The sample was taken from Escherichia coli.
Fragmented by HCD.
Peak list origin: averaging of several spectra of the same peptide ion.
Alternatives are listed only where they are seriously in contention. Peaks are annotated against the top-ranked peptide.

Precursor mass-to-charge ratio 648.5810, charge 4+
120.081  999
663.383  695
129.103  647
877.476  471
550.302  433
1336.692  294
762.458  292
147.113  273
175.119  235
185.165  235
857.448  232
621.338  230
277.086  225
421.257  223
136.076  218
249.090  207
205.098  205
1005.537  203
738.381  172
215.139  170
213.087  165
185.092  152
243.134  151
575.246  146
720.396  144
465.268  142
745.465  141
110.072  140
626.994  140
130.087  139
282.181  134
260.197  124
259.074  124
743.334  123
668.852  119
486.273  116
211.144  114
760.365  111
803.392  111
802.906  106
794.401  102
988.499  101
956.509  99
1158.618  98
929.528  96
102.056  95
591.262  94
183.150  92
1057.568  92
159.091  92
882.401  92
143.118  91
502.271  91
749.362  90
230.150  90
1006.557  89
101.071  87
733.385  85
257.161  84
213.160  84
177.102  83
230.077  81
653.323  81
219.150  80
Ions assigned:
* 147.11 = y1 +K
* 720.40 = y7
* 857.45 = y8 +H
* 956.51 = y9 +V
* 1057.57 = y10 +T
* 1158.62 = y11 +T
* 653.32 = y12^2 +M[Oxidation]
* 738.38 = y14^2 +GL
* 802.91 = y15^2 +E
* 213.16 = b2 +VI
* 129.10 = y1-H2O
* 130.09 = y1-NH3
* 257.16 = y2-H2O
* 621.34 = y12-CH4SO^2
* 794.40 = y15-NH3^2
* 743.33 = b7-H2O
* 185.17 = a2
* 101.07 = Imm-Q
* 102.06 = Imm-E
* 110.07 = Imm-H
* 120.08 = Imm-F
Likeliest peptide: VINDN[Deamidated]FGIIEGLM[Oxidation]TTVHATTATQK
Probability: 0.50
Alternatives: VIN[Deamidated]DNFGIIEGLM[Oxidation]TTVHATTATQK [0.40]
The site of the modification is ambiguous.
Protein's organism: Escherichia coli